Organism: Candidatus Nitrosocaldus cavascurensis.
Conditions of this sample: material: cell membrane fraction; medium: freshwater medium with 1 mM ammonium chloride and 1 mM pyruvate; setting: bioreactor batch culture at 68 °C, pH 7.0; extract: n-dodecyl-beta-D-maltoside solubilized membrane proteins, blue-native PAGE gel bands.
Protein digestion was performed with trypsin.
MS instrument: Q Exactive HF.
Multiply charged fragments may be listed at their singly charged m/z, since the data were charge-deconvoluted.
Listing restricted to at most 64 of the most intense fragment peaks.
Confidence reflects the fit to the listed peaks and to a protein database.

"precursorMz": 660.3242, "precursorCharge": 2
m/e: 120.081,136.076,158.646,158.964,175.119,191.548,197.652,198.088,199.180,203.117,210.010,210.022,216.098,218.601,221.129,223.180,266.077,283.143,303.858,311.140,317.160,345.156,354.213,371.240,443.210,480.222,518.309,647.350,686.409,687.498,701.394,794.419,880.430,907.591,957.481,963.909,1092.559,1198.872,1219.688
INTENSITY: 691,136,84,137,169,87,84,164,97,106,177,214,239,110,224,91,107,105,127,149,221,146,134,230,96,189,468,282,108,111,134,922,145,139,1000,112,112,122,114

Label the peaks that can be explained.
175.119: y1 +R | 371.240: y3 +PV | 518.309: y4 +F | 647.350: y5 +E | 794.419: y6 +F | 957.481: y7 +Y | 216.098: b3 +GGT | 354.213: y3-NH3 | 198.088: b3-H2O | 345.156: b4-H2O | 283.143: FY-CO internal | 311.140: FY internal | 120.081: immonium F | 136.076: immonium Y

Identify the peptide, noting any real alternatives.
GGTFYFEFPVR
Assignment confidence: 99%

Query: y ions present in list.
y1, y3, y4, y5, y6 and y7.

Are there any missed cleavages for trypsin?
No site was missed.

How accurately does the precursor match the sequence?
With a calculated m/z of 660.3246, the error comes to -0.6 ppm.